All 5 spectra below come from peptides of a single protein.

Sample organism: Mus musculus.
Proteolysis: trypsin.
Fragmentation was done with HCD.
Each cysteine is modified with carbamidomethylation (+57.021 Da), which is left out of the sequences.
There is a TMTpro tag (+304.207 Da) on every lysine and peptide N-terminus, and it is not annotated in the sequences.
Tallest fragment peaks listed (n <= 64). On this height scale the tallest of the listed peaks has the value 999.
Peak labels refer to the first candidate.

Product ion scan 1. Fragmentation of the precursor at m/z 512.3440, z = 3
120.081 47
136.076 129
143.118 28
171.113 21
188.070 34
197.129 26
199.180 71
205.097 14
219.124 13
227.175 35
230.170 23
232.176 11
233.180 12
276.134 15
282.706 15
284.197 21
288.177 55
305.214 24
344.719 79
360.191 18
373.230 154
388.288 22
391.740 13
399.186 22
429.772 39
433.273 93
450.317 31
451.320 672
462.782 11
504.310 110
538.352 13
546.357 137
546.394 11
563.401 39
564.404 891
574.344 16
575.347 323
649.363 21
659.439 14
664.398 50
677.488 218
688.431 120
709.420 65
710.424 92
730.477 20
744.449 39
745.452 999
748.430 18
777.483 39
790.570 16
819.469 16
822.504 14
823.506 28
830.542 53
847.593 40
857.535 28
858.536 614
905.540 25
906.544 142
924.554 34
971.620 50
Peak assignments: {"y1 +K": 451.320, "y2 +L": 564.404, "y2²⁺": 282.706, "y3 +I": 677.488, "y4 +L": 790.570, "y5 +G": 847.593, "b1 +Q": 433.273, "b2 +A": 504.310, "b3 +A": 575.347, "b4 +L": 688.431, "b5 +G": 745.452, "b6 +L": 858.536, "b7 +I": 971.620, "y2-H2O": 546.394, "a6": 830.542, "internal LG-CO": 143.118, "internal LG": 171.113, "internal LI-CO": 199.180, "internal LI": 227.175, "internal LGL": 284.197, "intact tag": 305.214}
Possible identities:
  QAALGLILK - very strong, 99%

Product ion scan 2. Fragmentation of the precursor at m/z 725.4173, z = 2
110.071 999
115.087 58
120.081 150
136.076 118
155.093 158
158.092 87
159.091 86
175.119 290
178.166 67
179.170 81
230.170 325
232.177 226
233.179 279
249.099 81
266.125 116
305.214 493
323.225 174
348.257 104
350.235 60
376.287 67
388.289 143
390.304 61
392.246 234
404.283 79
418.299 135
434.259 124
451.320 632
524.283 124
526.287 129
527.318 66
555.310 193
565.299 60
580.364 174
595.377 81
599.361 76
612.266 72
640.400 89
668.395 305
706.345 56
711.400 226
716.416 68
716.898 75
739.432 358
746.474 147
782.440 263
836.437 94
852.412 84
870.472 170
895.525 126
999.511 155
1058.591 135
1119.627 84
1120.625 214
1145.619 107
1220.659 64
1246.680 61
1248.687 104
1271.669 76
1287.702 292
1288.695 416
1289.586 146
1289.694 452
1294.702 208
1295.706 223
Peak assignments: {"y1 +K": 451.320, "y2 +E": 580.364, "y3 +M": 711.400, "y4 +A": 782.440, "y5 +L": 895.525, "y6 +Y": 1058.591, "b1 +S": 392.246, "b2 +Y": 555.310, "b3 +L": 668.395, "b4 +A": 739.432, "b5 +M": 870.472, "b6 +E": 999.511, "a2": 527.318, "a3": 640.400, "prec-H2O²⁺": 716.416, "prec-NH3²⁺": 716.898, "Imm-Y": 136.076, "intact tag": 305.214}
Possible identities:
  SYLAMEK - very strong, 99%

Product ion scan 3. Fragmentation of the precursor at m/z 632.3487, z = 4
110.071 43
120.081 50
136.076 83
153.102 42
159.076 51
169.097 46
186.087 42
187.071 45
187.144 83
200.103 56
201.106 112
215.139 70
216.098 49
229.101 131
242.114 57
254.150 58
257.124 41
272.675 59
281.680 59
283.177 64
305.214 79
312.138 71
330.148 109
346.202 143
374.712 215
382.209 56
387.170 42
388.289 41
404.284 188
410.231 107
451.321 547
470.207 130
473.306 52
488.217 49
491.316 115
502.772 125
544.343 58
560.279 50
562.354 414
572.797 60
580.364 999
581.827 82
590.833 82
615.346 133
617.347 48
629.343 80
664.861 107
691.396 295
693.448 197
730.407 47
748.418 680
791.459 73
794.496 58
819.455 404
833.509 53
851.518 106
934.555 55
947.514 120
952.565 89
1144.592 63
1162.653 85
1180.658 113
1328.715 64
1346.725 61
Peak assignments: {"y1 +K": 451.321, "y2 +E": 580.364, "y3 +I": 693.448, "y4 +T": 794.496, "y5 +G": 851.518, "y6 +T": 952.565, "y8 +PM": 1180.658, "y8²⁺": 590.833, "b1 +V": 404.284, "b2 +S": 491.316, "b3 +A": 562.354, "b4 +E": 691.396, "b5 +G": 748.418, "b6 +A": 819.455, "b7 +Q": 947.514, "b12": 1346.725, "y2-H2O²⁺": 281.680, "y5-H2O": 833.509, "y6-H2O": 934.555, "y8-H2O": 1162.653, "y8-H2O²⁺": 581.827, "y9-H2O²⁺": 617.347, "b2-H2O": 473.306, "b3-H2O": 544.343, "b5-H2O": 730.407, "b10-H2O": 1144.592, "b12-H2O": 1328.715, "a6": 791.459, "internal SA": 159.076, "internal AP": 169.097, "internal QG": 186.087, "internal EG": 187.071, "internal TI-CO": 187.144, "internal AQ": 200.103, "internal PM-CO": 201.106, "internal TI": 215.139, "internal GGT": 216.098, "internal PM": 229.101, "internal GAQ": 257.124, "internal PMT-H2O": 312.138, "internal PMT": 330.148, "internal PMTG": 387.170, "internal PMTGT": 488.217, "intact tag": 305.214}
Possible identities:
  VSAEGAQGGTIAPMTGTIEK - very strong, 99%

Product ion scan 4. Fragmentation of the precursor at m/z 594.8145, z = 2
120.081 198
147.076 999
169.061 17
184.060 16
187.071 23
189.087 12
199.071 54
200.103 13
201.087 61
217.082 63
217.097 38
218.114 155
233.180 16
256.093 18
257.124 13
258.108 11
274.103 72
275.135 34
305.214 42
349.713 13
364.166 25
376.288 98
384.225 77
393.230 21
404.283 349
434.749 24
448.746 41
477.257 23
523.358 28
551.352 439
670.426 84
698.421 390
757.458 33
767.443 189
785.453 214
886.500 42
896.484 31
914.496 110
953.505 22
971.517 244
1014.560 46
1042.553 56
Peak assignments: {"y1 +Q": 147.076, "y2 +A": 218.114, "y3 +G": 275.135, "b1 +V": 404.283, "b2 +F": 551.352, "b3 +F": 698.421, "b4 +S": 785.453, "b5 +E": 914.496, "b6 +G": 971.517, "b7 +A": 1042.553, "y2-H2O": 200.103, "y2-NH3": 201.087, "y3-H2O": 257.124, "y3-NH3": 258.108, "b4-H2O": 767.443, "b5-H2O": 896.484, "b6-H2O": 953.505, "a1": 376.288, "a2": 523.358, "a3": 670.426, "a4": 757.458, "a5": 886.500, "a7": 1014.560, "internal EG-H2O": 169.061, "internal EG": 187.071, "internal SE-CO": 189.087, "internal SE-H2O": 199.071, "internal SE": 217.082, "internal SEG-H2O": 256.093, "internal SEG": 274.103, "Imm-F": 120.081, "intact tag": 305.214}
Possible identities:
  VFFSEGAQ - very strong, 99%

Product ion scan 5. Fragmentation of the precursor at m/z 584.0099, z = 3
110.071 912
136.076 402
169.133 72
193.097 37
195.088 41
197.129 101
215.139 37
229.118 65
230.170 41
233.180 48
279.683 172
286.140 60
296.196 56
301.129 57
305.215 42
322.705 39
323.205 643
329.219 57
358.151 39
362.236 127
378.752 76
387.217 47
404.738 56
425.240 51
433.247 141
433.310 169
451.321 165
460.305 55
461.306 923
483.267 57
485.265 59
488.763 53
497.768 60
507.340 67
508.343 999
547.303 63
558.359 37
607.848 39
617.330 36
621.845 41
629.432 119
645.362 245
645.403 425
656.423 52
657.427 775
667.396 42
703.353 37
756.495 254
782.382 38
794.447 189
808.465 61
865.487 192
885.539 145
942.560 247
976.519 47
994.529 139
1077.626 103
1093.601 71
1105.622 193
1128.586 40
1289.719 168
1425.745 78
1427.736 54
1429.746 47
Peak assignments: {"y1 +K": 451.321, "y2 +G": 508.343, "y3 +H": 645.403, "y3²⁺": 323.205, "y4 +Y": 808.465, "y4²⁺": 404.738, "y5 +G": 865.487, "y5²⁺": 433.247, "y6 +E": 994.529, "y6²⁺": 497.768, "y7 +V": 1093.601, "y7²⁺": 547.303, "y9 +PV": 1289.719, "y9²⁺": 645.362, "b1 +G": 362.236, "b2 +V": 461.306, "b3 +P": 558.359, "b4 +V": 657.427, "b5 +V": 756.495, "b6 +E": 885.539, "b7 +G": 942.560, "b8 +Y": 1105.622, "b9²⁺ +H": 621.845, "y6-H2O": 976.519, "y6-H2O²⁺": 488.763, "a2": 433.310, "a4": 629.432, "a8": 1077.626, "internal VP-CO": 169.133, "internal HG": 195.088, "internal VP": 197.129, "internal VE": 229.118, "internal VEG": 286.140, "internal VPV": 296.196, "internal YH": 301.129, "internal GYH": 358.151, "internal PVVE": 425.240, "Imm-H": 110.071, "Imm-Y": 136.076, "intact tag": 305.215}
Possible identities:
  GVPVVEGYHGK - very strong, 99%

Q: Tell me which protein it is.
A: Methylcrotonoyl-CoA carboxylase subunit alpha, mitochondrial (Mccc1, Q99MR8).

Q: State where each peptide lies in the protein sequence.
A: SYLAMEK (102-108), GVPVVEGYHGK (170-180), QAALGLILK (506-514), VSAEGAQGGTIAPMTGTIEK (636-655), VFFSEGAQ (693-700).

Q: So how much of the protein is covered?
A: Coverage: 55 of 717 residues, 8%.